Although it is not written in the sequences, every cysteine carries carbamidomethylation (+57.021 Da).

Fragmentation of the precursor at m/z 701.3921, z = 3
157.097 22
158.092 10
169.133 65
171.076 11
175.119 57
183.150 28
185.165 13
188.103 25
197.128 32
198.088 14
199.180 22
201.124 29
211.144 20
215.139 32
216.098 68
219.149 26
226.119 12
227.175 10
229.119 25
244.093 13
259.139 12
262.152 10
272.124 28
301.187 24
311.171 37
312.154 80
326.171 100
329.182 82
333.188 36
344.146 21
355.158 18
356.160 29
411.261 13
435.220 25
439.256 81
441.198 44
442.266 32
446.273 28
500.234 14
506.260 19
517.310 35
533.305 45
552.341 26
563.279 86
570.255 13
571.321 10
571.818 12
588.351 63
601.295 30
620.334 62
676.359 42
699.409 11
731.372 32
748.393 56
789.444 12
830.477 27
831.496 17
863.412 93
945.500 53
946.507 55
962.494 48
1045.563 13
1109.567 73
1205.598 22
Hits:
1. NTLIPLDLIFVDQSGTVTR [highly likely]
Formula: C94H156N24O30; Monoisotopic mass: 2101.1419 Da; Precursor mass error: +6.0 ppm; Intensity explained: 48%; Protein match: DUF192 domain-containing protein (SPO2139, Q5LRI9); Protein positions: 82-100; Species: Ruegeria pomeroyi
Fragment matches:
157.097 22 n/a
158.092 10 y1-NH3+
169.133 65 n/a
171.076 11 n/a
175.119 57 y1+
183.150 28 n/a
185.165 13 n/a
188.103 25 a2+
197.128 32 n/a
198.088 14 b2-H2O+
199.180 22 n/a
201.124 29 n/a
211.144 20 n/a
215.139 32 n/a
216.098 68 b2+
219.149 26 n/a
226.119 12 n/a
227.175 10 n/a
229.119 25 n/a
244.093 13 n/a
259.139 12 y2-NH3+
262.152 10 n/a
272.124 28 n/a
301.187 24 a3+
311.171 37 b3-H2O+
312.154 80 b3-NH3+
326.171 100 int(PLD)
329.182 82 b3+
333.188 36 n/a
344.146 21 n/a
355.158 18 n/a
356.160 29 n/a
411.261 13 n/a
435.220 25 n/a
439.256 81 int(IPLD)
441.198 44 n/a
442.266 32 b4+
446.273 28 n/a
500.234 14 n/a
506.260 19 n/a
517.310 35 n/a
533.305 45 y5+
552.341 26 int(PLDLI)
563.279 86 n/a
570.255 13 n/a
571.321 10 n/a
571.818 12 n/a
588.351 63 n/a
601.295 30 n/a
620.334 62 y6+
676.359 42 n/a
699.409 11 int(PLDLIF)
731.372 32 y7-NH3+
748.393 56 y7+
789.444 12 n/a
830.477 27 n/a
831.496 17 n/a
863.412 93 y8+
945.500 53 n/a
946.507 55 n/a
962.494 48 y9+
1045.563 13 n/a
1109.567 73 y10+
1205.598 22 n/a

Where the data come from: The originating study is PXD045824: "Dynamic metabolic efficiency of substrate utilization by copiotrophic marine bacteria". The study's record names Alteromonas macleodii and Ruegeria pomeroyi DSS-3. Conditions of this sample: strain: DSS-3; material: cells; medium: acetate. The digestion used trypsin. Run on Orbitrap Fusion.